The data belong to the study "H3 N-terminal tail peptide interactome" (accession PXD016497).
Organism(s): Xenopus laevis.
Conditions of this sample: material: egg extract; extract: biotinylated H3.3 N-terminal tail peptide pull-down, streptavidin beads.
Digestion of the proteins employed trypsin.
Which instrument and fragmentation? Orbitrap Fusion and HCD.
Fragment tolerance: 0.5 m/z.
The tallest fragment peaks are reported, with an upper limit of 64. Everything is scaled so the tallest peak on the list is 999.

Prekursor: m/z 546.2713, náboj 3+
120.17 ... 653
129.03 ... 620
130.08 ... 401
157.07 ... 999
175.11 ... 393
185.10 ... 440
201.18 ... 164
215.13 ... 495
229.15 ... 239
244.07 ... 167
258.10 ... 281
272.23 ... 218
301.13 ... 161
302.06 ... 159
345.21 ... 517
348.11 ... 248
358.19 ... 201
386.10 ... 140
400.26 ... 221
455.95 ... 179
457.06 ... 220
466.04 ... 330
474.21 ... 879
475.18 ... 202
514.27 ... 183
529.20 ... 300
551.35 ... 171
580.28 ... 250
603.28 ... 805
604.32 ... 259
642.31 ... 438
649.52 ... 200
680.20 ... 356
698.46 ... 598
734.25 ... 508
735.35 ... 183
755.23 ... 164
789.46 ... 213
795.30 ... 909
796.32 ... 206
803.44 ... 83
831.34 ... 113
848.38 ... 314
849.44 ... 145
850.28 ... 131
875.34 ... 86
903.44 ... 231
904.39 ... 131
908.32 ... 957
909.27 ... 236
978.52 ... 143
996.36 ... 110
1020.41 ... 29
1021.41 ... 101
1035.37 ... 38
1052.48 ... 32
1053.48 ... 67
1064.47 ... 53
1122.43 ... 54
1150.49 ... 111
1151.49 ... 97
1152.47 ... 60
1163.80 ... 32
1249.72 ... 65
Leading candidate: VKGDEIFNMEEGIR
Chance of being right: 0.99
Not ruled out: n/a
PTMs: none
Molecular formula: C70H113N19O24S
Calculated monoisotopic mass: 1635.7927 Da
Share of listed intensity explained: 42%
Cleavages seen: 9 of 13
Order not fixed by the main ion series: V1-D4, G12-I13
What each peak is:
120.17 ... 653 imm. F
129.03 ... 620 n/a
130.08 ... 401 n/a
157.07 ... 999 y1-18
175.11 ... 393 y1
185.10 ... 440 n/a
201.18 ... 164 n/a
215.13 ... 495 n/a
229.15 ... 239 n/a
244.07 ... 167 n/a
258.10 ... 281 n/a
272.23 ... 218 n/a
301.13 ... 161 n/a
302.06 ... 159 n/a
345.21 ... 517 y3
348.11 ... 248 n/a
358.19 ... 201 n/a
386.10 ... 140 n/a
400.26 ... 221 b4
455.95 ... 179 n/a
457.06 ... 220 n/a
466.04 ... 330 n/a
474.21 ... 879 y4
475.18 ... 202 y4 13C
514.27 ... 183 n/a
529.20 ... 300 b5
551.35 ... 171 n/a
580.28 ... 250 n/a
603.28 ... 805 y5
604.32 ... 259 y5 13C
642.31 ... 438 b6
649.52 ... 200 n/a
680.20 ... 356 n/a
698.46 ... 598 n/a
734.25 ... 508 y6
735.35 ... 183 y6 13C
755.23 ... 164 n/a
789.46 ... 213 b7
795.30 ... 909 n/a
796.32 ... 206 n/a
803.44 ... 83 n/a
831.34 ... 113 y7-17
848.38 ... 314 y7
849.44 ... 145 y7 13C
850.28 ... 131 n/a
875.34 ... 86 n/a
903.44 ... 231 b8
904.39 ... 131 b8 13C
908.32 ... 957 n/a
909.27 ... 236 n/a
978.52 ... 143 n/a
996.36 ... 110 n/a
1020.41 ... 29 n/a
1021.41 ... 101 n/a
1035.37 ... 38 n/a
1052.48 ... 32 n/a
1053.48 ... 67 n/a
1064.47 ... 53 n/a
1122.43 ... 54 n/a
1150.49 ... 111 n/a
1151.49 ... 97 n/a
1152.47 ... 60 n/a
1163.80 ... 32 n/a
1249.72 ... 65 n/a